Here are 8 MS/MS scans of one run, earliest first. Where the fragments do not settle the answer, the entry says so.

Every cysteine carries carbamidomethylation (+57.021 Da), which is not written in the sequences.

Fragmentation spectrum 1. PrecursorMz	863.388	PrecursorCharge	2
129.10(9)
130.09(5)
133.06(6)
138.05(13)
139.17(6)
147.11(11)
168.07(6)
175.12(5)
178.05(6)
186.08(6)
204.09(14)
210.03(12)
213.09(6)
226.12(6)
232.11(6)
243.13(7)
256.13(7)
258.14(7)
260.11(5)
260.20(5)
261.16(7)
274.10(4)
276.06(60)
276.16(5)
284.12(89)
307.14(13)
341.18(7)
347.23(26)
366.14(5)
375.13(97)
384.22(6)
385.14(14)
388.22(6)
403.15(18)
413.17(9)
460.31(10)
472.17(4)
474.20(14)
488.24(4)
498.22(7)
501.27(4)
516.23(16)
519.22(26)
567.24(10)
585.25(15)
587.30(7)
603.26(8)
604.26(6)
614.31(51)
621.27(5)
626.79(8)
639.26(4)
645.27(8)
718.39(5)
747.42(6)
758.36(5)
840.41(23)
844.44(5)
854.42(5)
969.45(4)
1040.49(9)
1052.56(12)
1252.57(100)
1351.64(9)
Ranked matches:
  DCVVPDAEPEP(+15.99)P(+15.99)P(+15.99)QK (moderate, 75%)
Peak assignments: {"129.10": "y1-H2O", "130.09": "y1-NH3", "147.11": "y1", "213.09": "PD internal", "232.11": "CV-CO internal", "258.14": "y2-NH3", "260.11": "CV internal", "276.06": "b2", "284.12": "PDA internal", "375.13": "b3", "388.22": "y3", "413.17": "PDAE internal", "474.20": "b4", "501.27": "y4", "614.31": "y5", "626.79": "y11^2+", "639.26": "PDAEPE internal", "840.41": "y7", "969.45": "y8", "1040.49": "y9", "1252.57": "y11", "1351.64": "y12"}

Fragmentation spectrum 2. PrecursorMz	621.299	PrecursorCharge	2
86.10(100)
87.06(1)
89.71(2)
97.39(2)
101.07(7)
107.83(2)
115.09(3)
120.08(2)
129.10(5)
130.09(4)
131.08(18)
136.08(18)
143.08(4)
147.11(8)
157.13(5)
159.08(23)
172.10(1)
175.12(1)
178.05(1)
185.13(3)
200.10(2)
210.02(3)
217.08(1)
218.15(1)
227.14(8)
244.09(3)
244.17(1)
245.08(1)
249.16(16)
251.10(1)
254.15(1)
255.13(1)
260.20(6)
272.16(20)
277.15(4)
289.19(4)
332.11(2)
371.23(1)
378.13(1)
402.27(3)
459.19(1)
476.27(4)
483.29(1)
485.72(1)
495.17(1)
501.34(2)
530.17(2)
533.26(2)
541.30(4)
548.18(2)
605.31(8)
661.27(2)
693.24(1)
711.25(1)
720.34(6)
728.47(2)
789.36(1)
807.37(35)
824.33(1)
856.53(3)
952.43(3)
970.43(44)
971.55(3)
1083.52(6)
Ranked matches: no peptide assigned

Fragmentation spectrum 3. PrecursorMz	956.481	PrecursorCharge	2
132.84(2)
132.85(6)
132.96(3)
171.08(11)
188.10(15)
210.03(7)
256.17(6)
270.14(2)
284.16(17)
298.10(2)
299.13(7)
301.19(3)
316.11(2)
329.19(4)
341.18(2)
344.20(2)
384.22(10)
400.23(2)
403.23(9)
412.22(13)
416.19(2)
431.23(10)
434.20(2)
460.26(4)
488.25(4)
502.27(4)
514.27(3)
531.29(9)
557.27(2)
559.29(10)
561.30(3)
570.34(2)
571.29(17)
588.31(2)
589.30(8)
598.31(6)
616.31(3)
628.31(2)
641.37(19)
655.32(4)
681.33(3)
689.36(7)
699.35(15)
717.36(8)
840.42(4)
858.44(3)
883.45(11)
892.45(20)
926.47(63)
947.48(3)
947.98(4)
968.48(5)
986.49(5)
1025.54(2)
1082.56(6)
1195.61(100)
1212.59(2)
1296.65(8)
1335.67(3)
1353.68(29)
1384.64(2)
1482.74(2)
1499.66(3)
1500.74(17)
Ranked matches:
  GAP(+15.99)GLFGTP(+15.99)GVP(+15.99)GDAGLAGPR (moderate, 75%)
Peak assignments: {"171.08": "P(+15.99)G internal", "270.14": "P(+15.99)GV internal", "284.16": "P(+15.99)GL internal", "299.13": "b4", "329.19": "y3", "384.22": "a5", "400.23": "y4", "412.22": "b5", "431.23": "P(+15.99)GLF internal", "488.25": "P(+15.99)GLFG internal", "531.29": "a6", "559.29": "b6", "570.34": "y6", "588.31": "a7", "589.30": "y13-H2O^2+", "598.31": "y13^2+", "616.31": "b7", "641.37": "y7", "689.36": "a8", "699.35": "b8-H2O", "717.36": "b8", "883.45": "y19-H2O^2+", "892.45": "y19^2+", "926.47": "y10", "947.48": "parent-H2O^2+", "947.98": "parent-NH3^2+", "968.48": "b11-H2O", "986.49": "b11", "1025.54": "y11", "1082.56": "y12", "1195.61": "y13", "1296.65": "y14", "1335.67": "y15-H2O", "1353.68": "y15", "1482.74": "y16-H2O", "1500.74": "y16"}

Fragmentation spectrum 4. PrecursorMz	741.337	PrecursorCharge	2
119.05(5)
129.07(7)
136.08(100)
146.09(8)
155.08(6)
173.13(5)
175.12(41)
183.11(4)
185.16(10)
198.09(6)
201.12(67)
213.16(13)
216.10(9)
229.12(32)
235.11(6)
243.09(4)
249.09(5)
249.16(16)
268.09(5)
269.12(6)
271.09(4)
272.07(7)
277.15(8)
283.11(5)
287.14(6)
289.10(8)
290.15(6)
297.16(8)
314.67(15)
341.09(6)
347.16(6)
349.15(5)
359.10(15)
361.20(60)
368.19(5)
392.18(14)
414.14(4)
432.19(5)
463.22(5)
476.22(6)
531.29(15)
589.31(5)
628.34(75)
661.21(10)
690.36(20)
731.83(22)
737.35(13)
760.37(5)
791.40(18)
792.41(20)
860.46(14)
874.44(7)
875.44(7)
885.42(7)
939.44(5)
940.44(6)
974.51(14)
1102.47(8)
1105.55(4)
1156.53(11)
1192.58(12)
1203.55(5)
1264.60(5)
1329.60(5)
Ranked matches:
  QCSMNGITLDWR as its M+1 isotope (very high, 99%)
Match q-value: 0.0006
Peak assignments: {"175.12": "y1", "271.09": "b2-H2O", "272.07": "b2-NH3", "289.10": "b2", "359.10": "b3-NH3", "361.20": "y2", "476.22": "y3", "589.31": "y4", "661.21": "b6-NH3", "690.36": "y5", "731.83": "parent-H2O^2+", "860.46": "y7", "974.51": "y8", "1102.47": "b10-H2O", "1105.55": "y9", "1192.58": "y10"}

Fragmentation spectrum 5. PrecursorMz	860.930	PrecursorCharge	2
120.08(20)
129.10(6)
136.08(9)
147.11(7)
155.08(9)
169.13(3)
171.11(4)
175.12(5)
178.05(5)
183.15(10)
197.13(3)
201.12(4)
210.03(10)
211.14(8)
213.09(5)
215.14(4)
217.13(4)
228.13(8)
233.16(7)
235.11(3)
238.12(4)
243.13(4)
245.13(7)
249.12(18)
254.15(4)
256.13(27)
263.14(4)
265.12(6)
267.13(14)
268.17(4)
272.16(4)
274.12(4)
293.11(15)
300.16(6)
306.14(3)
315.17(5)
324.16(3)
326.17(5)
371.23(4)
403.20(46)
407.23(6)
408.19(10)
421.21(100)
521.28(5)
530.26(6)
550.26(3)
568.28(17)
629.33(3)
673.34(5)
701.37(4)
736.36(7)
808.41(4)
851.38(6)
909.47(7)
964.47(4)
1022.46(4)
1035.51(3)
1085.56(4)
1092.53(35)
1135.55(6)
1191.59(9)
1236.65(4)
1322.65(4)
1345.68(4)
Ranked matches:
  DFGPLVGAIDQGTSSTR (high, 90%)
Peak assignments: {"120.08": "imm F", "175.12": "y1", "235.11": "a2", "530.26": "b5", "629.33": "b6", "701.37": "y14^2+", "736.36": "y7", "851.38": "y8", "964.47": "y9", "1035.51": "y10", "1092.53": "y11", "1191.59": "y12"}

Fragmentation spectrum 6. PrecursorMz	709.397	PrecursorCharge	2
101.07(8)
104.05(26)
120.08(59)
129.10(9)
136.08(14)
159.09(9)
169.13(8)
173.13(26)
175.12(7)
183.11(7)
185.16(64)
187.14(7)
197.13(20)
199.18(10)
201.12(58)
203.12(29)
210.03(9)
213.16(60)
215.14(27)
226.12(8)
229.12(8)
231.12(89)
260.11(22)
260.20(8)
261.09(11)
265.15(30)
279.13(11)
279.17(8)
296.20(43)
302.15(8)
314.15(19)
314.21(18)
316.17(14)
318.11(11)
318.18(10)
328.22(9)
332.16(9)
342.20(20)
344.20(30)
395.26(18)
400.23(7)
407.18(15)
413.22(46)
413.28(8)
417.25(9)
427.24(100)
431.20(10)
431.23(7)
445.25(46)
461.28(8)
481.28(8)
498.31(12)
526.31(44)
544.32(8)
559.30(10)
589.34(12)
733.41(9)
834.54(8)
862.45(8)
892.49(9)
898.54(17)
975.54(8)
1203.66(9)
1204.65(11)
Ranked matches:
  VLSPQDIYNLVR as its M+1 isotope (low, 45%)
Peak assignments: {"101.07": "imm Q", "136.08": "imm Y", "175.12": "y1", "185.16": "a2", "213.16": "b2", "559.30": "y9^2+", "892.49": "y7"}

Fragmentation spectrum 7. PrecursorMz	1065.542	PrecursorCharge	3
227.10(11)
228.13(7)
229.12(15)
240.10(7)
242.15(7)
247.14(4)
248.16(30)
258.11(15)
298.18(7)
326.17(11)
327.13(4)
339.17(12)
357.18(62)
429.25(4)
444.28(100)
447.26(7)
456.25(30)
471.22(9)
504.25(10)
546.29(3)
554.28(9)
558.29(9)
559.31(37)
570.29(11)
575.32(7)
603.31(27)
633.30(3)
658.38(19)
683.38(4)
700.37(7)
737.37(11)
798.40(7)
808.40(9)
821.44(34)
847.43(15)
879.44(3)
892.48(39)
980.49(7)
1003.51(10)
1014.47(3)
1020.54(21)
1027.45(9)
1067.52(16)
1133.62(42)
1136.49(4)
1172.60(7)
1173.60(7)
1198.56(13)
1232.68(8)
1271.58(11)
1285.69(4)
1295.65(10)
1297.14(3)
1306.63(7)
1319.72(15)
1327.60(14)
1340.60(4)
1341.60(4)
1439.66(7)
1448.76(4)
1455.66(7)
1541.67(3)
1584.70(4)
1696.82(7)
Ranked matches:
  VEQVFPFPEVLDSEQESVLQAYVDPVTK as its M+2 isotope (very high, 99%)
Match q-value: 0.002
Peak assignments: {"227.10": "PE internal", "228.13": "QV internal", "229.12": "b2", "240.10": "EQ-H2O internal", "242.15": "LQ internal", "247.14": "VF internal", "248.16": "y2", "258.11": "EQ internal", "298.18": "PVT internal", "326.17": "PEV internal", "339.17": "b3-H2O", "357.18": "b3", "444.28": "y4", "456.25": "b4", "471.22": "PFPE internal", "504.25": "EQVF internal", "554.28": "PEVLD internal", "559.31": "y5", "570.29": "PFPEV internal", "575.32": "a5", "603.31": "b5", "658.38": "y6", "683.38": "PFPEVL internal", "700.37": "b6", "821.44": "y7", "847.43": "b7", "892.48": "y8", "1003.51": "y9-NH3", "1020.54": "y9", "1133.62": "y10", "1172.60": "b10", "1173.60": "y21^2+", "1232.68": "y11", "1285.69": "b11", "1295.65": "y23^2+", "1319.72": "y12", "1448.76": "y13"}

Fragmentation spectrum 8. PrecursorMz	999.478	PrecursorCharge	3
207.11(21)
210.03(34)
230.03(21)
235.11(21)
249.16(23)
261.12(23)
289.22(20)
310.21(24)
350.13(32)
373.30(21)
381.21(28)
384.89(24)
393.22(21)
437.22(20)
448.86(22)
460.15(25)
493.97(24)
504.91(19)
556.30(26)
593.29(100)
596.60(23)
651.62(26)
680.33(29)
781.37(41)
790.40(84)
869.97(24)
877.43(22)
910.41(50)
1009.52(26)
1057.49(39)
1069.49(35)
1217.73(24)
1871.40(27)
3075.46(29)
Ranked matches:
  AYDILDVIYPIVDDGEFFETSPDYAK as its M+1 isotope (high, 90%)
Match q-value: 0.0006
Peak assignments: {"207.11": "a2", "235.11": "b2", "261.12": "YP internal", "310.21": "PIV internal", "350.13": "b3", "381.21": "y3", "593.29": "y5", "781.37": "y7", "790.40": "b7", "910.41": "y8", "1057.49": "y9"}

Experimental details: The biological source of the sample is Porites lobata. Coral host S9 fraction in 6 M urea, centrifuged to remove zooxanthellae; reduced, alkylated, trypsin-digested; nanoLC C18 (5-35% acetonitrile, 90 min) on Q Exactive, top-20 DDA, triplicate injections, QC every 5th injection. The sample: material: coral fragment; extract: host S9 post-mitochondrial protein fraction, tryptic digest. The enzyme used for digestion was trypsin. The spectra come from Q Exactive, and fragmentation was by HCD.